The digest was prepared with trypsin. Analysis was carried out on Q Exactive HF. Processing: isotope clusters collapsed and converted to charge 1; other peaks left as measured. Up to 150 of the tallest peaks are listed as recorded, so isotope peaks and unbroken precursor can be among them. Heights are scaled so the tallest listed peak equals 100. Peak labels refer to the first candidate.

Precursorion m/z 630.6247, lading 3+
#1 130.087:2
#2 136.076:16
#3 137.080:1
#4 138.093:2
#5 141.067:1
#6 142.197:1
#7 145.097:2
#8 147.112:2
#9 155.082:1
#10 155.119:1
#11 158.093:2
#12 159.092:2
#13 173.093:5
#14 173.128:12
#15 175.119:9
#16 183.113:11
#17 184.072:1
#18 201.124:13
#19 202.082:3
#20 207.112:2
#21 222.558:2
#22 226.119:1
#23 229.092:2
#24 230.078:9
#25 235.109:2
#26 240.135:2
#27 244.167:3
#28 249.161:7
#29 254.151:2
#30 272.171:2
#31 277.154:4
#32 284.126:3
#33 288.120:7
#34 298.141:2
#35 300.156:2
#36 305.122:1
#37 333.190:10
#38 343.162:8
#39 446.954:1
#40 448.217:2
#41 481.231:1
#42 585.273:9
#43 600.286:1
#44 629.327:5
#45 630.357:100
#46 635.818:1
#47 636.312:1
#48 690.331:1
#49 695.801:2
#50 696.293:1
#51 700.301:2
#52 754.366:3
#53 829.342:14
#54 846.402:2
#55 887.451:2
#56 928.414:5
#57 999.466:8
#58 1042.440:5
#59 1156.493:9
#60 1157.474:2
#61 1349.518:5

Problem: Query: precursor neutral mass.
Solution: The value is 1888.852 Da, the product of (m/z − 1.00728) and 3.

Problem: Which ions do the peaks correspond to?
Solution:
m/z 175.119: y1+ +R
m/z 333.190: y3+ +TG
m/z 448.217: y4+ +D
m/z 585.273: y5+ +H
m/z 700.301: y6+ +D
m/z 829.342: y7+ +E
m/z 928.414: y8+ +V
m/z 1042.440: y9+ +N
m/z 1156.493: y10+ +N
m/z 695.801: y12++ +SF
m/z 201.124: b2+ +VT
m/z 158.093: y1-NH3+
m/z 183.113: b2-H2O+
m/z 254.151: b3-H2O+
m/z 173.128: a2+
m/z 244.167: a3+
m/z 145.097: internal-TA-CO
m/z 155.082: internal-TA-H2O
m/z 173.093: internal-TA
m/z 207.112: internal-SF-CO
m/z 229.092: internal-NN
m/z 235.109: internal-SF
m/z 288.120: internal-TAD
m/z 300.156: internal-ADL
m/z 343.162: internal-NVE

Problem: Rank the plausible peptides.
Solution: VTADLSFNNVEDHDTGR - confident